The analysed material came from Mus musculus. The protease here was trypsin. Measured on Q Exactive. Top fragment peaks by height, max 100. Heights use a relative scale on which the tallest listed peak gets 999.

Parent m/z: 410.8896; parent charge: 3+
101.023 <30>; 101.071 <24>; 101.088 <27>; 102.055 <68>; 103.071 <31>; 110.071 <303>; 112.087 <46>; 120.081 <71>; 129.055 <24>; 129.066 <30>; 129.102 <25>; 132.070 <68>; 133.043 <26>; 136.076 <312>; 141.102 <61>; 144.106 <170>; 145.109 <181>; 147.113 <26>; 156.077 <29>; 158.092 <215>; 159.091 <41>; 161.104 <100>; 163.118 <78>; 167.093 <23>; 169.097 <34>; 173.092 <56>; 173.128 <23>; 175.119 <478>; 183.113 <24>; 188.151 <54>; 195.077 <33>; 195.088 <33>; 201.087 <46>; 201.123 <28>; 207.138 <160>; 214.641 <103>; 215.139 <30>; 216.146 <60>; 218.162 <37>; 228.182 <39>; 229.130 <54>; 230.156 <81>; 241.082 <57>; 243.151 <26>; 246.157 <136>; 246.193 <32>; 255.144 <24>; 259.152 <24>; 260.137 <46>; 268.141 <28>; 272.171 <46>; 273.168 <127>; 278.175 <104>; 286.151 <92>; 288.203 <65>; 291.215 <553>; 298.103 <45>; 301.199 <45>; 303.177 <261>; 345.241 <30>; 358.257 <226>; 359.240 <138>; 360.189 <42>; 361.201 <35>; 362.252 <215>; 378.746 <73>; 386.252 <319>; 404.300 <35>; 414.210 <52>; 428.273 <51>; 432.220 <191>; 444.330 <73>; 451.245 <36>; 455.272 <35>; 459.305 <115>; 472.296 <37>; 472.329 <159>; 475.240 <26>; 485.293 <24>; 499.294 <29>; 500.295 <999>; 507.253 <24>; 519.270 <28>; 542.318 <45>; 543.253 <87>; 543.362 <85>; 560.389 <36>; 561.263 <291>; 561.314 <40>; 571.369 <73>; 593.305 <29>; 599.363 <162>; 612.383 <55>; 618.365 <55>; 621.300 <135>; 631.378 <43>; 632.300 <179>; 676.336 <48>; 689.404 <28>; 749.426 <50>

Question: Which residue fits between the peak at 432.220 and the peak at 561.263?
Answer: The spacing comes out at 129.043. That corresponds to glutamate (E), residue mass 129.043.

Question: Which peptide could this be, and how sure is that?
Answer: [iTRAQ4plex]-AGLNVAEEGAR
Confidence: 0.99

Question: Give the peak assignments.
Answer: 101.07 int. GA-CO | 102.06 immonium E | 112.09 immonium R-NH3 | 129.07 int. GA | 145.11 intact tag | 158.09 y1-NH3 | 173.09 int. AE-CO | 175.12 y1 | 188.15 a1 | 201.09 int. AE | 216.15 b1 | 229.13 y2-NH3 | 246.16 y2 | 273.17 b2 | 286.15 y3-NH3 | 303.18 y3 | 358.26 a3 | 386.25 b3 | 414.21 y4-H2O | 432.22 y4 | 500.30 b4 | 543.25 y5-H2O | 561.26 y5 | 571.37 a5 | 599.36 b5 | 632.30 y6